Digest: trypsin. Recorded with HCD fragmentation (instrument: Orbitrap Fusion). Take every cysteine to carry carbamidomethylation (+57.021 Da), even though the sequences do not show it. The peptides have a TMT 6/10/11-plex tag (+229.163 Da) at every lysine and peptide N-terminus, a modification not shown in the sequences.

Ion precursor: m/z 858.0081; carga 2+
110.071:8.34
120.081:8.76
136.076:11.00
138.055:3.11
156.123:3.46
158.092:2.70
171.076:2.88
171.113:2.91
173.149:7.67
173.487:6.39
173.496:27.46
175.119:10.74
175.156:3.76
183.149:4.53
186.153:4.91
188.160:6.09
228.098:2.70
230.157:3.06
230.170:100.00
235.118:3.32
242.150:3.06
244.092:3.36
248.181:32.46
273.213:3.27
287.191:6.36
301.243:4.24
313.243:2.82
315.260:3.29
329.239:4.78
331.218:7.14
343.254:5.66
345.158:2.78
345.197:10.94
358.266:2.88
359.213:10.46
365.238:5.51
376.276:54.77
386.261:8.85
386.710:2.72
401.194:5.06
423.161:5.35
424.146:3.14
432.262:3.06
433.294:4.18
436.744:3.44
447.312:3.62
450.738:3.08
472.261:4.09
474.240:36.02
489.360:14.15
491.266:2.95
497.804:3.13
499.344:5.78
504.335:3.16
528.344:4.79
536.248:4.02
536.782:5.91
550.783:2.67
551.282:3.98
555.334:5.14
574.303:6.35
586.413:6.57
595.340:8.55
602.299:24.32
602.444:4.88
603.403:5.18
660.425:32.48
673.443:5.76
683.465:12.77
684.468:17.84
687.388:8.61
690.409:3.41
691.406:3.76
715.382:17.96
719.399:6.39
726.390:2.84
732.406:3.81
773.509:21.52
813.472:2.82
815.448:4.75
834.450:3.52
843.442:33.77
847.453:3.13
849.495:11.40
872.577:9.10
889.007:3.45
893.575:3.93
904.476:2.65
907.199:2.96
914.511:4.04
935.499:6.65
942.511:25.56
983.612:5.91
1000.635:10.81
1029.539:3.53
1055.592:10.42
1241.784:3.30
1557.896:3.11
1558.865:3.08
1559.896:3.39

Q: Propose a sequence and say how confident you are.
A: EDQIQVIGNLK (99%)

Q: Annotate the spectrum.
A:
* 376.276 = y_1
* 489.360 = y_2
* 603.403 = y_3
* 660.425 = y_4
* 773.509 = y_5
* 872.577 = y_6
* 1000.635 = y_7
* 1241.784 = y_9
* 359.213 = b_1
* 474.240 = b_2
* 602.299 = b_3
* 715.382 = b_4
* 843.442 = b_5
* 942.511 = b_6
* 1055.592 = b_7
* 358.266 = y_1-18
* 983.612 = y_7-17
* 331.218 = a_1
* 574.303 = a_3
* 687.388 = a_4
* 815.448 = a_5
* 914.511 = a_6
* 849.495 = prec-17^2+
* 230.170 = tag ion

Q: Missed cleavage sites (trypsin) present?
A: Count: 0.

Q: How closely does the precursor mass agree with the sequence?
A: m/z (calc) = 858.0088; error = -0.8 ppm.

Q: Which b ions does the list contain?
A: b1, b2, b3, b4, b5, b6 and b7.